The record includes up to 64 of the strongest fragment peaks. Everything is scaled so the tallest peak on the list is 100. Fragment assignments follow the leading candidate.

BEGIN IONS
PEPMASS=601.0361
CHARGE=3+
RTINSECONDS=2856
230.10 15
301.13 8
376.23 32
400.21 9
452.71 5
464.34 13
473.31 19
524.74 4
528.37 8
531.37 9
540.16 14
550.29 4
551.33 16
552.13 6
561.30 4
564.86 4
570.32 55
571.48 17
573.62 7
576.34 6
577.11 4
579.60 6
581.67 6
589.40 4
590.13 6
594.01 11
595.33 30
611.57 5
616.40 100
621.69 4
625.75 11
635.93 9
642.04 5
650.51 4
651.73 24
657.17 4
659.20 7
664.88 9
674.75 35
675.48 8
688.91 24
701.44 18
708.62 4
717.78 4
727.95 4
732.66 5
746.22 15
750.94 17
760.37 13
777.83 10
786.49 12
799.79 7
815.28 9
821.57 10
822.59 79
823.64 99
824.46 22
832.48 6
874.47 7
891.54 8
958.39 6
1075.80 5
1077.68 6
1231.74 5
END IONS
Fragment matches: y1 (376.23), y2 (473.31), y3 (570.32), y4 2+ (464.34), y5 2+ (528.37), y7 2+ (635.93), y8 2+ (701.44), y9 2+ (750.94), b1 (301.13), b2 (400.21), b3 (531.37), b4 (659.20), b5 (746.22), b6 (874.47), b7 (1231.74), b7 2+ (616.40), b8 2+ (664.88), precursor-H2O 3+ (595.33), y3 13C (571.48)
Putative peptide: [TMT6plex]-AVMQSQK[TMT6plex]PPK[TMT6plex]
Estimated confidence: secure
Modified residues: a TMT 6/10/11-plex tag on the N-terminus, a TMT 6/10/11-plex tag on K7 and a TMT 6/10/11-plex tag on K10
Molecular formula: C72[13C]12H144N17[15N]3O20S
Error: -2.0 ppm
Explained intensity: 41%
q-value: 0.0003
From protein: Structural maintenance of chromosomes protein 6 (SMC6, Q96SB8)
Location: 622-631

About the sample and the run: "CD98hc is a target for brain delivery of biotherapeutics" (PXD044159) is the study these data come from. Sample from Homo sapiens. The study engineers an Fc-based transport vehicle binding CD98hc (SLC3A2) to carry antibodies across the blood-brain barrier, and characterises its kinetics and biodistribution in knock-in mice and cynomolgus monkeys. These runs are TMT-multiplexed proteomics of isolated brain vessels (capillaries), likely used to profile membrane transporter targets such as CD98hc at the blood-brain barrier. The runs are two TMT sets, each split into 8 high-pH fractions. Protein cleavage by trypsin. Note that the data were acquired on Orbitrap Fusion with CID fragmentation. Fragment m/z values are accurate only to about 0.5.